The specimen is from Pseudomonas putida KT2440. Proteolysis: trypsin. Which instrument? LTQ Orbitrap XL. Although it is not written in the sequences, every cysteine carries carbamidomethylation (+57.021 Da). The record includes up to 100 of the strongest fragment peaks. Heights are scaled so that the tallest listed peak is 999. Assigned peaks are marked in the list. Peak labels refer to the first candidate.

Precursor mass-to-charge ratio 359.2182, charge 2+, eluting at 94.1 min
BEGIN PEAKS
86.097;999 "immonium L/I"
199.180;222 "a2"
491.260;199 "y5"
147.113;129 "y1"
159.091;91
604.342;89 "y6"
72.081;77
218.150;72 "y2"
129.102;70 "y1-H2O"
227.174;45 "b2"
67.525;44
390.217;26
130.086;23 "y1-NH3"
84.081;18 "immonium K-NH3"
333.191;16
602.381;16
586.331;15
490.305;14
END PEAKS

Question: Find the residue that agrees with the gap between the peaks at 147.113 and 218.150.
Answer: A difference of 71.037 is observed; it matches alanine (A), residue mass 71.037.

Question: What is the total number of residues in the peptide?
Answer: A total of 7 residues.

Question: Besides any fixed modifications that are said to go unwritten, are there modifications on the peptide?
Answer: No modifications to list.

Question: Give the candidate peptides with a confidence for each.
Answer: LLAAMAK
Reliability: 0.95

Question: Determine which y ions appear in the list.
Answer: y1, y2, y5 and y6.

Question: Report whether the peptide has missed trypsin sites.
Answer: There are none.

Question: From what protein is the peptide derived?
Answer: Methyl-accepting chemotaxis protein (CRX57_18390, A0A2C5WC76), residues 248 to 254.

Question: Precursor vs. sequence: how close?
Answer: With a calculated m/z of 359.2200, the error comes to -5.1 ppm.